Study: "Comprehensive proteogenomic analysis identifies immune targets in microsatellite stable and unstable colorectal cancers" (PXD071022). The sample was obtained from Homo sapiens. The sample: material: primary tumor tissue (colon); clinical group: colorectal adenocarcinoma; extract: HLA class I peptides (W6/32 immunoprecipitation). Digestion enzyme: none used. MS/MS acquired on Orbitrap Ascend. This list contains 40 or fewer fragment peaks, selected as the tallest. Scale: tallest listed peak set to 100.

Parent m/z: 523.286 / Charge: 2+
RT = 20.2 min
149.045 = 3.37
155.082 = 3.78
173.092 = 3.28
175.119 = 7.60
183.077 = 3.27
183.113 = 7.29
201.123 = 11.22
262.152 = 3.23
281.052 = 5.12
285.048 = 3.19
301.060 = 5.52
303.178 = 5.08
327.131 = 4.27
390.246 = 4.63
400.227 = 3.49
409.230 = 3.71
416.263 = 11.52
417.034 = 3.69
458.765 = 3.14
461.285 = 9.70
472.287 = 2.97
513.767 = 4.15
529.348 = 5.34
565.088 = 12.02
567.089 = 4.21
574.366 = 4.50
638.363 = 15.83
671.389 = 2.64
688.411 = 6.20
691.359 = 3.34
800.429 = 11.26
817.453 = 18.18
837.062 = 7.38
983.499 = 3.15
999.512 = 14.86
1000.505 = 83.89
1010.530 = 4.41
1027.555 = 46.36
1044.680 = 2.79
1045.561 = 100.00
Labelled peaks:
y1 +R	175.119
y2 +S	262.152
y3 +K	390.246
y4 +A	461.285
y5 +L	574.366
y6 +N	688.411
y7 +E	817.453
y7(2+)	409.230
y8(2+) +V	458.765
y6-17	671.389
y7-17	800.429
y7-18(2+)	400.227
a2	201.123
precursor	1045.561
Candidates, best first:
#1 EVENLAKSR [0.99]
Modified residues: none | Formula: C43H76N14O16 | Explained intensity: 41% | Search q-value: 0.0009 | Protein match: UBX domain-containing protein 7 (UBXN7, O94888) | Organism: Homo sapiens | Observed mass: 1044.557 Da